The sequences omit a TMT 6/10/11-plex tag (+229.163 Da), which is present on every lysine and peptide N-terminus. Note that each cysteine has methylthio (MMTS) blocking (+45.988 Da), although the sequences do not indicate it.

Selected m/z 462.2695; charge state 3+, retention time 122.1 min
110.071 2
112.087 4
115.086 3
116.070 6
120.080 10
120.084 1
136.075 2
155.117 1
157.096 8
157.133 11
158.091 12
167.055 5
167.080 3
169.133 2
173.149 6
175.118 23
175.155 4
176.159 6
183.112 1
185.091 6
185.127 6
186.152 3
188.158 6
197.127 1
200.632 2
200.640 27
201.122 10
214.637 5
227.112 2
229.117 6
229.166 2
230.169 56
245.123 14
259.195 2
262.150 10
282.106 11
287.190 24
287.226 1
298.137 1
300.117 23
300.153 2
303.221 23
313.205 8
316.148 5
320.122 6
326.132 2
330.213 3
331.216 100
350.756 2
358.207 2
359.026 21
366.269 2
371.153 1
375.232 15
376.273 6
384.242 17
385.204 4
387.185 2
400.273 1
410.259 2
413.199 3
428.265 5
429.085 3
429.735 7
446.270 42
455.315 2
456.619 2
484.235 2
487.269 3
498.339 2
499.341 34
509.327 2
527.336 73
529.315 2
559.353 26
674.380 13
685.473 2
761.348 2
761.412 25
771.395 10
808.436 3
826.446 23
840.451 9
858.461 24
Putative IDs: {"TPVPSDIAISR": "very high"}
Modified residues: only the fixed ones; Elemental formula: C58[13C]4H106N15[15N]O19; Theoretical neutral mass: 1383.7925 Da; Mass error: -4.2 ppm; Explained intensity: 75%; Backbone bonds with an ion: 10 of 10
Fragment ions:
mz,ion
112.09,immonium R-NH3
157.10,internal-PS-CO
157.13,internal-IA-CO
158.09,y1-NH3
167.08,internal-PS-H2O
169.13,internal-PV-CO
175.12,y1
183.11,internal-IS-H2O
185.09,internal-PS
185.13,internal-IA
197.13,internal-PV
201.12,internal-IS
229.12,internal-DI
230.17,tag ion
245.12,y2-NH3
262.15,y2
282.11,internal-PSD-H2O
298.14,internal-SDI-H2O
300.12,internal-PSD
300.15,internal-DIA
303.22,a1
316.15,internal-SDI
331.22,b1
358.21,y3-NH3
375.23,y3
387.19,internal-SDIA
400.27,a2
410.26,b2-H2O
413.20,internal-PSDI
428.27,b2
429.74,y8^2
446.27,y4
484.24,internal-PSDIA
499.34,a3
509.33,b3-H2O
527.34,b3
559.35,y5
674.38,y6
761.41,y7
808.44,b6-H2O
826.45,b6
840.45,y8-H2O
858.46,y8

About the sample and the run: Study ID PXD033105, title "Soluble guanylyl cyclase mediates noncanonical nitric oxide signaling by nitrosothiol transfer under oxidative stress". Species listed for the study: Mus musculus and Rattus norvegicus. Proteolytic enzyme: trypsin. The measurements were made on Q Exactive HF.